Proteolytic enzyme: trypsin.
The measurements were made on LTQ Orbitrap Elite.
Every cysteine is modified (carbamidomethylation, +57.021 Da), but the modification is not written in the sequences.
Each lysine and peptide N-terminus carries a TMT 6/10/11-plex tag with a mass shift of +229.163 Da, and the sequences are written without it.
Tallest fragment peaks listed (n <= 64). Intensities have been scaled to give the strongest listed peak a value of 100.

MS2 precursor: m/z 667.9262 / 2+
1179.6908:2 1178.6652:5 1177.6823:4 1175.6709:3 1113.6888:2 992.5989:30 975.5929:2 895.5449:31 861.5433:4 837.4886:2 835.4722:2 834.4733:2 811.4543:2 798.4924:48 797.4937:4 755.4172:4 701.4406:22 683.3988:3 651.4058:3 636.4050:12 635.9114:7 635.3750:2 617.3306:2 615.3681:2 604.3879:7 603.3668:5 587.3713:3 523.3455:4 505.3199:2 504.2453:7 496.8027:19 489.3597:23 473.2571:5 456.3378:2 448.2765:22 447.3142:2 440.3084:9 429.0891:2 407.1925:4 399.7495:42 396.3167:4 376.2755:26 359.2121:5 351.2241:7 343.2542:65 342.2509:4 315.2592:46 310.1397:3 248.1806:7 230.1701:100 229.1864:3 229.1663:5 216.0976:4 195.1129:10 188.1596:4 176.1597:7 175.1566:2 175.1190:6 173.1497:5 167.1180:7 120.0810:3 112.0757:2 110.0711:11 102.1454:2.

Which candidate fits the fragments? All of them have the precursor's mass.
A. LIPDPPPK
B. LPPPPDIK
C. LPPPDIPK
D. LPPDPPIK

B fits best. The counts of b and y ions that match are 5 for A, 13 for B, 11 for C and 10 for D.

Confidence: high
Peaks accounted for: 167.1180: internal PP-28, 195.1129: internal PP, 230.1701: cleaved tag, 310.1397: internal PPD, 315.2592: a1, 343.2542: b1, 351.2241: y4(2+), 376.2755: y1, 399.7495: y5(2+), 407.1925: internal PPPD, 440.3084: b2, 448.2765: y6(2+), 489.3597: y2, 496.8027: y7(2+), 504.2453: internal PPPPD, 604.3879: y3, 617.3306: internal PPPPDI, 701.4406: y4, 798.4924: y5, 895.5449: y6, 992.5989: y7